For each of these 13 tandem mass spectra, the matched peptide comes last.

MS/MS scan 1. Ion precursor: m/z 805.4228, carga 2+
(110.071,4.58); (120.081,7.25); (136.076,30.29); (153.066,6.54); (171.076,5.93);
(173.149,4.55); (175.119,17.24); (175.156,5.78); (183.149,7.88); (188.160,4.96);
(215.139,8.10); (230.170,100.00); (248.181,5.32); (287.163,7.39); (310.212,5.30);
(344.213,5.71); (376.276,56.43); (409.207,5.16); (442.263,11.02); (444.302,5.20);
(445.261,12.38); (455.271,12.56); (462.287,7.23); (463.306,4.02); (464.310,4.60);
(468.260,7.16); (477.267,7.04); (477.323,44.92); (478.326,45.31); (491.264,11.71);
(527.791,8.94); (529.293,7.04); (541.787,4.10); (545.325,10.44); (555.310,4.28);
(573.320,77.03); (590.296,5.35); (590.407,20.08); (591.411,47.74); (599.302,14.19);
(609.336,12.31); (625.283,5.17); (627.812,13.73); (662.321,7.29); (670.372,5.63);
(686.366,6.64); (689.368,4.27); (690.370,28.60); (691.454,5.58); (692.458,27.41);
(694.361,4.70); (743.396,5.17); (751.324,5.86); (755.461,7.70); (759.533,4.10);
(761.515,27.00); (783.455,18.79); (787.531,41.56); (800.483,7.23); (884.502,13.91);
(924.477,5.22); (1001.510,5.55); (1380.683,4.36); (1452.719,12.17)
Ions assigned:
mz,ion
175.12,y1
609.34,y5
924.48,y8
686.37,b6
1001.51,b9
120.08,immonium F
230.17,tag ion
Proposed peptides:
- [TMT6plex]-GLGGGDTVDSSIFR (strong)
Mass error: +0.0 ppm; Explained intensity: 16%; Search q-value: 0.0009; Organism: Homo sapiens; Stretches of unproven order: G1-D6, T7-D9, S10-F13

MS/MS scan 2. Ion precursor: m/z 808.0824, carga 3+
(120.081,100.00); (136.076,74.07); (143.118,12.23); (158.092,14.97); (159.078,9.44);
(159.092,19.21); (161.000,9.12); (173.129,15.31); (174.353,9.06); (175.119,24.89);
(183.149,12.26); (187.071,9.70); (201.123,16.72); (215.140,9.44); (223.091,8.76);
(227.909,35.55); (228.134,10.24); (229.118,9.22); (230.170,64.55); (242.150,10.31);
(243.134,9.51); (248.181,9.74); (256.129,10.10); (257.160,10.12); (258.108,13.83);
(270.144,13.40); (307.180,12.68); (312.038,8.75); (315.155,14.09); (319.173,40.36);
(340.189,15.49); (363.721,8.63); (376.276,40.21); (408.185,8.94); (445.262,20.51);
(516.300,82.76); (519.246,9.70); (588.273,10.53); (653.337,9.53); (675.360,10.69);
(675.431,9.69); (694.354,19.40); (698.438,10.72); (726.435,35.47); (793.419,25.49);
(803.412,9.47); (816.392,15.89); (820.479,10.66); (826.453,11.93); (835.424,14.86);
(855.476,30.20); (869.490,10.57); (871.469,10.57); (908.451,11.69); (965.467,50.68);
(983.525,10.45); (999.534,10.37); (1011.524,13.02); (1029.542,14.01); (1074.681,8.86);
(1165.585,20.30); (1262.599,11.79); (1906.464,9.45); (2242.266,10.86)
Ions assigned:
mz,ion
175.12,y1
319.17,y3
694.35,y6
793.42,y7
908.45,y8
965.47,y9
1165.59,y11
445.26,b2
516.30,b3
726.44,b5
855.48,b6
1029.54,b8
158.09,y1-NH3
1262.60,y12-H2O
1011.52,b8-H2O
698.44,a5
173.13,internal SL-CO
201.12,internal SL
215.14,internal LE-CO
229.12,internal LD
243.13,internal LE
340.19,internal PLE
120.08,immonium F
230.17,tag ion
Proposed peptides:
- [TMT6plex]-SQAPLESSLDSLGDVFLDSGR (very strong)
Mass error: +1.1 ppm; Explained intensity: 55%; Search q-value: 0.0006; Organism: Homo sapiens; Stretches of unproven order: S1-Q2, P4-L5, L9-D10, S11-L12, F16-D18, S19-G20

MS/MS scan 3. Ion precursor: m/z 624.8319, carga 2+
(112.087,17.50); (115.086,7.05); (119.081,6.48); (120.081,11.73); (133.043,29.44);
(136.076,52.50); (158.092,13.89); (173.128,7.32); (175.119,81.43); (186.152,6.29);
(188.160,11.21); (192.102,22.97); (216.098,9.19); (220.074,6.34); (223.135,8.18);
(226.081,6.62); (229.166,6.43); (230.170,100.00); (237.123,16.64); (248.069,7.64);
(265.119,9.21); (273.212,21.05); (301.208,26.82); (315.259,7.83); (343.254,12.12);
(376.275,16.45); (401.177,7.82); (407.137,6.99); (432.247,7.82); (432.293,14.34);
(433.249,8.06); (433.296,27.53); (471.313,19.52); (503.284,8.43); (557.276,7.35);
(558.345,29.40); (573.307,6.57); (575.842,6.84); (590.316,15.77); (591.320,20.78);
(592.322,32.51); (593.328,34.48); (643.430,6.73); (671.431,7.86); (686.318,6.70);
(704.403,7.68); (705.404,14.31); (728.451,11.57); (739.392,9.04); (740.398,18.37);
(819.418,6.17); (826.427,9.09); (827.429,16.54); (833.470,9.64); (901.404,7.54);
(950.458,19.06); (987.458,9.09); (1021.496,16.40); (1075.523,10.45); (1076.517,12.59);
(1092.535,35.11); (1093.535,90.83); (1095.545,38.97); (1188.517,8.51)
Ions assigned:
mz,ion
175.12,y1
301.21,b1
432.25,b2
503.28,b3
590.32,b4
158.09,y1-NH3
401.18,y3-NH3
265.12,y4-NH3^2
273.21,a1
112.09,immonium R-NH3
230.17,tag ion
Proposed peptides:
- [TMT6plex]-AMASLQNER (very strong)
Mass error: -0.2 ppm; Explained intensity: 27%; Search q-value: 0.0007; Organism: Homo sapiens; Stretches of unproven order: L5-E8

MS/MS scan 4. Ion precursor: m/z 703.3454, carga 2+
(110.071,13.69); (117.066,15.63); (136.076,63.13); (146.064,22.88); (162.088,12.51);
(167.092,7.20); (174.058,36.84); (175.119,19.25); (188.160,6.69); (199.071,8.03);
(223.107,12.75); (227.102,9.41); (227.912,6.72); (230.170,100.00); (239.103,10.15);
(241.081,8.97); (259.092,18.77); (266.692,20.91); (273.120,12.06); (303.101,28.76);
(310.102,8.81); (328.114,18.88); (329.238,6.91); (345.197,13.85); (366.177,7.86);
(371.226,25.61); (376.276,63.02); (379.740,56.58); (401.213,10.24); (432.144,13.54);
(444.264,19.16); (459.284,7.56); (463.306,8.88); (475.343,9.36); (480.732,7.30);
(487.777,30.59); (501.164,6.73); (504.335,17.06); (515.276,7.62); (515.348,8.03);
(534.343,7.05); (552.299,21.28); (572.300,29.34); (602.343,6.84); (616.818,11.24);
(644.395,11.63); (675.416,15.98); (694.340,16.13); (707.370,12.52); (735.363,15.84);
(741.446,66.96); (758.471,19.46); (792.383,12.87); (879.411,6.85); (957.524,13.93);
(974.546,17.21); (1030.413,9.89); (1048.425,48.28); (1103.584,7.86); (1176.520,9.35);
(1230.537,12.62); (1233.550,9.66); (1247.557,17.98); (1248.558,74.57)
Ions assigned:
mz,ion
376.28,y1
758.47,y4
379.74,y4^2
444.26,y5^2
974.55,y6
487.78,y6^2
1103.58,y7
552.30,y7^2
616.82,y8^2
174.06,b1
303.10,b2
432.14,b3
1030.41,b8
515.35,y2-NH3
644.40,y3-NH3
741.45,y4-NH3
371.23,y4-NH3^2
957.52,y6-NH3
501.16,b4-H2O
146.06,a1
694.34,parent-H2O^2
227.10,internal EP
241.08,internal EE-H2O
259.09,internal EE
230.17,tag ion
Proposed peptides:
- [Acetyl]-MEESEPERK[TMT6plex] (very strong)
Mass error: +0.3 ppm; Explained intensity: 51%; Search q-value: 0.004; Organism: Homo sapiens; Stretches of unproven order: P6-R8

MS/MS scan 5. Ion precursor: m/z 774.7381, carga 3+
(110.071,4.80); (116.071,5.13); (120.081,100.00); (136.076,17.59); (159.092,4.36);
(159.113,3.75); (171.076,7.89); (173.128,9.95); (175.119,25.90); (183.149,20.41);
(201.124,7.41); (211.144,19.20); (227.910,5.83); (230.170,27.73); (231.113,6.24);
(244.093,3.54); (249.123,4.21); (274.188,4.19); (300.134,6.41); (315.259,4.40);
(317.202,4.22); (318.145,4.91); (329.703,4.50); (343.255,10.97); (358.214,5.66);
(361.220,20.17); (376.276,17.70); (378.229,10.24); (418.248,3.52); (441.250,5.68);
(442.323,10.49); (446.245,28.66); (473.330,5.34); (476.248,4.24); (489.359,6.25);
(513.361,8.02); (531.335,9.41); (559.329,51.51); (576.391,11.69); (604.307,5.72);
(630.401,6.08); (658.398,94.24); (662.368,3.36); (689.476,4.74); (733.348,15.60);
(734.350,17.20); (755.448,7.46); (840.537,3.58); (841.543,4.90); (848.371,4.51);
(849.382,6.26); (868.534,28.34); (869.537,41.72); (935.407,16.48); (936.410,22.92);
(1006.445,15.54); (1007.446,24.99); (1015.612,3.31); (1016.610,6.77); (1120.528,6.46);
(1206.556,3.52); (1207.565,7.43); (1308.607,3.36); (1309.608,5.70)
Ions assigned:
mz,ion
175.12,y1
274.19,y2
361.22,y3
476.25,y4
604.31,y5
733.35,y6
848.37,y7
935.41,y8
1006.45,y9
1206.56,y11
317.20,b1
446.25,b2
559.33,b3
658.40,b4
755.45,b5
868.53,b6
1015.61,b7
418.25,a2
531.34,a3
630.40,a4
840.54,a6
173.13,internal SL-CO
183.15,internal PL-CO
201.12,internal SL
211.14,internal PL
231.11,internal FT-H2O
244.09,internal QD
249.12,internal FT
358.21,internal PLF
120.08,immonium F
230.17,tag ion
Proposed peptides:
- [TMT6plex]-SEIVPLFTSLASDEQDSVR (very strong)
Mass error: -1.2 ppm; Explained intensity: 64%; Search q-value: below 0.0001; Organism: Homo sapiens; Stretches of unproven order: S9-L10

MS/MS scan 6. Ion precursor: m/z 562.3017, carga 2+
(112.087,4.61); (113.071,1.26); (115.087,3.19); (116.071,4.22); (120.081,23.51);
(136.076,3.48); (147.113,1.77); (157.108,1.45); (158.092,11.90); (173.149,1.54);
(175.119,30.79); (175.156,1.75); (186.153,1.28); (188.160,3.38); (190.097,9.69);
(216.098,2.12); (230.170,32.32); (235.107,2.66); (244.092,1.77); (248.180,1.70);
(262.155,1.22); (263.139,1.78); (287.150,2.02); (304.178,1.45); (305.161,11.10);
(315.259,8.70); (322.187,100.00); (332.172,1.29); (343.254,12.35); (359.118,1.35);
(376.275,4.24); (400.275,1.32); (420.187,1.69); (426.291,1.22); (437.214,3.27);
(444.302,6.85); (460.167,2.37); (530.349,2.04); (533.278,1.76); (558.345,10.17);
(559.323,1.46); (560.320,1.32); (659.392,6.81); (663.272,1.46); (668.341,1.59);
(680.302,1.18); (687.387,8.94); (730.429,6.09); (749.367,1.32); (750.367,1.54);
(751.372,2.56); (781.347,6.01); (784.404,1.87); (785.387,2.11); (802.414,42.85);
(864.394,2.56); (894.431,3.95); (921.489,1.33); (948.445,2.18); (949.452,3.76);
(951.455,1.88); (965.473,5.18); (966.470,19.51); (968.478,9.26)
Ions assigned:
mz,ion
175.12,y1
322.19,y2
437.21,y3
680.30,y5
781.35,y6
343.25,b1
444.30,b2
558.35,b3
687.39,b4
802.41,b5
157.11,y1-H2O
158.09,y1-NH3
304.18,y2-H2O
305.16,y2-NH3
420.19,y3-NH3
663.27,y5-NH3
426.29,b2-H2O
784.40,b5-H2O
785.39,b5-NH3
315.26,a1
530.35,a3
659.39,a4
216.10,internal TN
244.09,internal NE
359.12,internal NED
460.17,internal TNED
112.09,immonium R-NH3
120.08,immonium F
230.17,tag ion
Proposed peptides:
- [TMT6plex]-LTNEDFR (very strong)
Mass error: +1.4 ppm; Explained intensity: 75%; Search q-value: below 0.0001; Organism: Homo sapiens; Stretches of unproven order: none

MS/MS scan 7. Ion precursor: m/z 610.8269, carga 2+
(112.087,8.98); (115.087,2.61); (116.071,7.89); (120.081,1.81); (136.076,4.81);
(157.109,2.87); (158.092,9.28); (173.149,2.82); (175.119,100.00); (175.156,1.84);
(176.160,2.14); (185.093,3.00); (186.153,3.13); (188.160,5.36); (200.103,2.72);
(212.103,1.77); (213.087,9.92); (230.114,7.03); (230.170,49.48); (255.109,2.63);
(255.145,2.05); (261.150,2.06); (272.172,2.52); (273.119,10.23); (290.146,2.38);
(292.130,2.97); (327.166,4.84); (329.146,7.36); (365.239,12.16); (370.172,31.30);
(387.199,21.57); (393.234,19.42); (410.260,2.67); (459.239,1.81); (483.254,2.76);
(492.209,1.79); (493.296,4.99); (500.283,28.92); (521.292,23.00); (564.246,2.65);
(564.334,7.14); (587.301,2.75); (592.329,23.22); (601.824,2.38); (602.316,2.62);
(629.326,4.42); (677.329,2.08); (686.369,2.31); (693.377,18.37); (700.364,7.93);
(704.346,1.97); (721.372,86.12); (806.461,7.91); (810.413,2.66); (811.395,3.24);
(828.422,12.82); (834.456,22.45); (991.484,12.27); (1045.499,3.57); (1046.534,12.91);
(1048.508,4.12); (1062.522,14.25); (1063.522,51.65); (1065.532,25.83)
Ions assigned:
mz,ion
175.12,y1
290.15,y2
387.20,y3
500.28,y4
629.33,y5
700.36,y6
828.42,y7
393.23,b1
521.29,b2
592.33,b3
721.37,b4
834.46,b5
1046.53,b7
157.11,y1-H2O
158.09,y1-NH3
273.12,y2-NH3
370.17,y3-NH3
483.25,y4-NH3
810.41,y7-H2O
811.40,y7-NH3
704.35,b4-NH3
365.24,a1
493.30,a2
564.33,a3
693.38,a4
806.46,a5
601.82,parent-H2O^2
602.32,parent-NH3^2
185.09,internal PD-CO
200.10,internal QA
213.09,internal PD
329.15,internal QAE
112.09,immonium R-NH3
136.08,immonium Y
230.17,tag ion
Proposed peptides:
- [TMT6plex]-YQAEIPDR (very strong)
Mass error: -0.6 ppm; Explained intensity: 76%; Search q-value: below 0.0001; Organism: Homo sapiens; Stretches of unproven order: none

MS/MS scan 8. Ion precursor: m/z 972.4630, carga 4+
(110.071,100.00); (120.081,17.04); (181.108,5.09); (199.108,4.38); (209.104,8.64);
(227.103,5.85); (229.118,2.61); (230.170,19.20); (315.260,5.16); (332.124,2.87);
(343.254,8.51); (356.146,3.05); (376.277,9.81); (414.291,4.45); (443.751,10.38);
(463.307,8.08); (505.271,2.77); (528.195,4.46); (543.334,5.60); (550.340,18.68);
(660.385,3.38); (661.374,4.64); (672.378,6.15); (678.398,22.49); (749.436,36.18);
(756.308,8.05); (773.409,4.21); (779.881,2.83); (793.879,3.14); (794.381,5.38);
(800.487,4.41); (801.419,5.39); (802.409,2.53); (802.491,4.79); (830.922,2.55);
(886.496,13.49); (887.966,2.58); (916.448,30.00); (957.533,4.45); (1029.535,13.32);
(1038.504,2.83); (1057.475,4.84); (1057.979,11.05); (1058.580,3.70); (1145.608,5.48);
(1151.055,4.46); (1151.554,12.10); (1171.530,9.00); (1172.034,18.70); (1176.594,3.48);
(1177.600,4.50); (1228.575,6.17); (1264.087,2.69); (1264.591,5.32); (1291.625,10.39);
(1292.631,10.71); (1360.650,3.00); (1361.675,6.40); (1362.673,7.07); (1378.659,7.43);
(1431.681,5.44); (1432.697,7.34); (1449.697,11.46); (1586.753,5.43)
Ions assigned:
mz,ion
376.28,y1
463.31,y2
550.34,y3
678.40,y4
749.44,y5
886.50,y6
443.75,y6^2
957.53,y7
1058.58,y8
1145.61,y9
1361.68,y11
773.41,y13^2
830.92,y14^2
1151.06,y20^2
343.25,b1
414.29,b2
543.33,b3
672.38,b4
801.42,b5
916.45,b6
1029.54,b7
1176.59,b8
1291.63,b9
1378.66,b10
1449.70,b11
1586.75,b12
793.88,b12^2
1057.48,b17^2
1171.53,b19^2
660.39,y4-H2O
661.37,y4-NH3
1360.65,b10-H2O
1431.68,b11-H2O
315.26,a1
181.11,internal AH-CO
199.11,internal PE-CO
209.10,internal AH
227.10,internal PE
229.12,internal DL
356.15,internal PEE
528.20,internal PEEGD
110.07,immonium H
120.08,immonium F
230.17,tag ion
794.38,b12^2 13C
1057.98,b17^2 13C
1172.03,b19^2 13C
1177.60,b8 13C
1292.63,b9 13C
1362.67,y11 13C
Proposed peptides:
- [TMT6plex]-LAEEEDLFDSAHPEEGDLDLASESTAHAQSSK[TMT6plex] (strong)
Mass error: -5.3 ppm; Explained intensity: 89%; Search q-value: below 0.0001; Stretches of unproven order: P13-D17, L20-A21, S22-E23

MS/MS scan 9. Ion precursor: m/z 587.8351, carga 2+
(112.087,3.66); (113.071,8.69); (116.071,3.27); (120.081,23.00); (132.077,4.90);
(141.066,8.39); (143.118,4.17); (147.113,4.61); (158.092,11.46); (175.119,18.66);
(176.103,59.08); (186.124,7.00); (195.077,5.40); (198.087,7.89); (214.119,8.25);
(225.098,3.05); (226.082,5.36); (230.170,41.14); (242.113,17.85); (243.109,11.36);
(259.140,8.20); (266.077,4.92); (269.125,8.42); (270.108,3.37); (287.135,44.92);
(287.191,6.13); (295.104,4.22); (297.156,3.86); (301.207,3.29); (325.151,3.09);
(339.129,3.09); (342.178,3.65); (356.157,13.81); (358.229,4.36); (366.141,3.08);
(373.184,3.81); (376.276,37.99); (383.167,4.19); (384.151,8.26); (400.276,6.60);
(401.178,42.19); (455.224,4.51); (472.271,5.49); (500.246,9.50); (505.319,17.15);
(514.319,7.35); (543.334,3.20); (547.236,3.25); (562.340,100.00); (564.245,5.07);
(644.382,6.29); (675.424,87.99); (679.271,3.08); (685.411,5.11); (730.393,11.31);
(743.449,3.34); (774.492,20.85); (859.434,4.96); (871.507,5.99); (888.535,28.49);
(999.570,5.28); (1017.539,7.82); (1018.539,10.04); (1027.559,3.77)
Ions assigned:
mz,ion
175.12,y1
301.21,b1
543.33,b3
644.38,b4
743.45,b5
871.51,b6
158.09,y1-NH3
287.14,y2-NH3
112.09,immonium R-NH3
230.17,tag ion
Proposed peptides:
- [TMT6plex]-ALETVQER (strong)
Mass error: +0.0 ppm; Explained intensity: 17%; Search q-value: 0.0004; Organism: Homo sapiens; Stretches of unproven order: L2-E3

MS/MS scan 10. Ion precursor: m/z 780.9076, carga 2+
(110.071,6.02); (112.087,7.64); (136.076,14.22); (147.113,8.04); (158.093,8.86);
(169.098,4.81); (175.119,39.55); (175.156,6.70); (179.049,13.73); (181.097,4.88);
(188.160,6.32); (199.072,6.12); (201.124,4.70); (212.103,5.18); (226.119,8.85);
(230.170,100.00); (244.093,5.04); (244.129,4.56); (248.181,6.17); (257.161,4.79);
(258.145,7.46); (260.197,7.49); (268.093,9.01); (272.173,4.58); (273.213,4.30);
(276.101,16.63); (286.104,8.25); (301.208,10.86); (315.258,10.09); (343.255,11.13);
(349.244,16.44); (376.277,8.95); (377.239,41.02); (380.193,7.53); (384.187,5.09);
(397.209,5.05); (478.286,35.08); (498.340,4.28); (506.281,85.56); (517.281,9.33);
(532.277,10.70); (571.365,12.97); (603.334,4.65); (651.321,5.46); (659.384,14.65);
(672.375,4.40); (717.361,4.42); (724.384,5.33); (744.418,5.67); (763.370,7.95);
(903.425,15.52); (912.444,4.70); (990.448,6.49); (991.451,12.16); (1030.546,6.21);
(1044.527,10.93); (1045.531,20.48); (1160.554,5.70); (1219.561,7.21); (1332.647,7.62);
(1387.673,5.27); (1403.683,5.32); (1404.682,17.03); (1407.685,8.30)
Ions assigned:
mz,ion
175.12,y1
532.28,y4
903.43,y7
990.45,y8
343.26,b1
571.37,b3
158.09,y1-NH3
315.26,a1
112.09,immonium R-NH3
230.17,tag ion
Proposed peptides:
- [TMT6plex]-IIDSQQDEIDR (strong)
Mass error: +0.8 ppm; Explained intensity: 28%; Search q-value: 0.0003; Organism: Homo sapiens; Stretches of unproven order: I2-D3, Q5-D7, E8-D10

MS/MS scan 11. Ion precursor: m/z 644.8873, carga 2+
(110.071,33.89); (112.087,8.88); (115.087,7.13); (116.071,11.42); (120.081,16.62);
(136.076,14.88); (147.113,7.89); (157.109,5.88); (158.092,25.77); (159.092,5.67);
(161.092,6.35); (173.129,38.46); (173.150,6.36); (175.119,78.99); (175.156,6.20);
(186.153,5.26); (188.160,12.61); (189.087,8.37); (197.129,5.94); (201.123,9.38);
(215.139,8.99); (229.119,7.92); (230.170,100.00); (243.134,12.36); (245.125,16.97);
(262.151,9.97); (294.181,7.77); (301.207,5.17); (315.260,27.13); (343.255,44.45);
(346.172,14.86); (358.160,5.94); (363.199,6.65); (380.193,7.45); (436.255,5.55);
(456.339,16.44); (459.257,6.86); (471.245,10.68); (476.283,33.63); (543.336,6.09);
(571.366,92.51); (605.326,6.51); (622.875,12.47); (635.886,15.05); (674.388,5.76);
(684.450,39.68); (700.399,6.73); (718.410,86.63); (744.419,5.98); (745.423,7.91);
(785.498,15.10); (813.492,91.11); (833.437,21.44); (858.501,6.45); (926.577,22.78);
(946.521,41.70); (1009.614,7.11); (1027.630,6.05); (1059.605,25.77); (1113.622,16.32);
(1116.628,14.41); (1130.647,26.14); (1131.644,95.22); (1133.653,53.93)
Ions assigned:
mz,ion
175.12,y1
262.15,y2
363.20,y3
476.28,y4
605.33,y5
718.41,y6
833.44,y7
946.52,y8
343.26,b1
456.34,b2
571.37,b3
684.45,b4
813.49,b5
926.58,b6
1027.63,b7
157.11,y1-H2O
158.09,y1-NH3
245.13,y2-NH3
346.17,y3-NH3
459.26,y4-NH3
700.40,y6-H2O
1009.61,b7-H2O
315.26,a1
785.50,a5
635.89,parent-H2O^2
161.09,internal TS-CO
189.09,internal TS
197.13,internal LT-H2O
201.12,internal LD-CO
215.14,internal LT
229.12,internal LD
243.13,internal LE
358.16,internal DLE
471.25,internal LDLE
112.09,immonium R-NH3
230.17,tag ion
Proposed peptides:
- [TMT6plex]-LLDLELTSR (very strong)
Mass error: -0.0 ppm; Explained intensity: 66%; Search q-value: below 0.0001; Organism: Homo sapiens; Stretches of unproven order: none

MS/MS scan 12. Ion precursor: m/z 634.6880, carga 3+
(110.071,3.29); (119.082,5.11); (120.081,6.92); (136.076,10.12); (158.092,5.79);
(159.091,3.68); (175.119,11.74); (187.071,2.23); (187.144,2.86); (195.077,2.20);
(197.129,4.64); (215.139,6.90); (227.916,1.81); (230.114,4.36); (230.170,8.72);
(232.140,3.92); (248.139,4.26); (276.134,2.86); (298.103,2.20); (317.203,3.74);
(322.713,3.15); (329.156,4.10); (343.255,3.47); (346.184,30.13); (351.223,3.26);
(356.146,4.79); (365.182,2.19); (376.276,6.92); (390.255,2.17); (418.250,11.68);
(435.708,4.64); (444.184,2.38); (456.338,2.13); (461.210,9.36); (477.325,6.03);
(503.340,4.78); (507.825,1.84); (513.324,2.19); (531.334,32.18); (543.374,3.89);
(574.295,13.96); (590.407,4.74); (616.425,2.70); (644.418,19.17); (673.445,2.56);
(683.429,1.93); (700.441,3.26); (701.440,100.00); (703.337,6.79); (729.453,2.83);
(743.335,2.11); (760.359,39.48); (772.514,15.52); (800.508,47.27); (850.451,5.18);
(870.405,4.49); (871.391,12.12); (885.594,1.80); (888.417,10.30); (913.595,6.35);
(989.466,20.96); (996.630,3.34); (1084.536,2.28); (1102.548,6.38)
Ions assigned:
mz,ion
175.12,y1
232.14,y2
346.18,y3
461.21,y4
574.30,y5
703.34,y6
760.36,y7
888.42,y8
989.47,y9
1102.55,y10
317.20,b1
418.25,b2
531.33,b3
644.42,b4
701.44,b5
800.51,b6
913.60,b7
158.09,y1-NH3
329.16,y3-NH3
444.18,y4-NH3
743.34,y7-NH3
870.41,y8-H2O
871.39,y8-NH3
435.71,y8-H2O^2
1084.54,y10-H2O
513.32,b3-H2O
683.43,b5-H2O
996.63,b8-H2O
390.26,a2
503.34,a3
616.43,a4
673.45,a5
772.51,a6
885.59,a7
187.07,internal GE
187.14,internal TL-CO
197.13,internal TL-H2O
215.14,internal TL
230.11,internal TQ
230.17,tag ion
Proposed peptides:
- [TMT6plex]-STLLGVLTQGELDNGR (very strong)
Mass error: +0.0 ppm; Explained intensity: 83%; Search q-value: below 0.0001; Organism: Homo sapiens; Stretches of unproven order: none

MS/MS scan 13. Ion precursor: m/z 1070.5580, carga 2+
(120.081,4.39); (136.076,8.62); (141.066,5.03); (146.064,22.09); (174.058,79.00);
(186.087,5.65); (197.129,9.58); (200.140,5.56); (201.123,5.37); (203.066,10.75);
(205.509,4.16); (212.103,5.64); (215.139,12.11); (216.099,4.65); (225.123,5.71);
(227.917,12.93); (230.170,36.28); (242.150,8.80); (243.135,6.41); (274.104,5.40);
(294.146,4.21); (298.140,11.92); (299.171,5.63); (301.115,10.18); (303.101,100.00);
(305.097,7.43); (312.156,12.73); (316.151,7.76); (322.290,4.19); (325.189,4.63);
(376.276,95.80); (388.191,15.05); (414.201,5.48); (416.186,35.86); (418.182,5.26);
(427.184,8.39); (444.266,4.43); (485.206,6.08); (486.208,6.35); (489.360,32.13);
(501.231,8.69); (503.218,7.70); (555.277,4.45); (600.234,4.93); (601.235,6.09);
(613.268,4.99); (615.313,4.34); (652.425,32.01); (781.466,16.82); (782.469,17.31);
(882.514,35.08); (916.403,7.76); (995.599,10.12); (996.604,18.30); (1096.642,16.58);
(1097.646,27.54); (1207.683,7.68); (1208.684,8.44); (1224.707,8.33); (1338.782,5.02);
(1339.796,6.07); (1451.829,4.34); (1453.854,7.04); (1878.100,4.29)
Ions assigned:
mz,ion
376.28,y1
489.36,y2
652.43,y3
781.47,y4
882.51,y5
995.60,y6
1096.64,y7
1224.71,y8
1451.83,y10
174.06,b1
303.10,b2
416.19,b3
503.22,b4
916.40,b8
1207.68,y8-NH3
485.21,b4-H2O
600.23,b5-H2O
146.06,a1
388.19,a3
186.09,internal AN
197.13,internal TL-H2O
201.12,internal LS
203.07,internal SD
215.14,internal TL
225.12,internal EL-H2O
242.15,internal LQ
243.14,internal EL
274.10,internal SDA
298.14,internal LSD-H2O
299.17,internal ANL
301.12,internal DAN
316.15,internal LSD
414.20,internal DANL
136.08,immonium Y
230.17,tag ion
1208.68,y8-NH3 13C
Proposed peptides:
- [Acetyl]-MELSDANLQTLTEYLK[TMT6plex] (very strong)
Mass error: +2.0 ppm; Explained intensity: 77%; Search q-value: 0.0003; Organism: Homo sapiens; Stretches of unproven order: D5-A6, N7-L8

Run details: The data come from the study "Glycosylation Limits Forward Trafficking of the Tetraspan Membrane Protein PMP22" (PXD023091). This one is from Homo sapiens. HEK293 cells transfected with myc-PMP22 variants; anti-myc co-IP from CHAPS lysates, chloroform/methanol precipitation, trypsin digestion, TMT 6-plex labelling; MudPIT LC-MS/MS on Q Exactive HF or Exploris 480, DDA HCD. Sample details: strain: HEK293; material: cell lysate; treatment: anti-myc co-immunoprecipitation (PMP22 bait); extract: anti-myc immunoprecipitate; method: TMT 6-plex, MudPIT LC-MS/MS. The peptides result from digestion with trypsin. MS/MS fragmentation: HCD.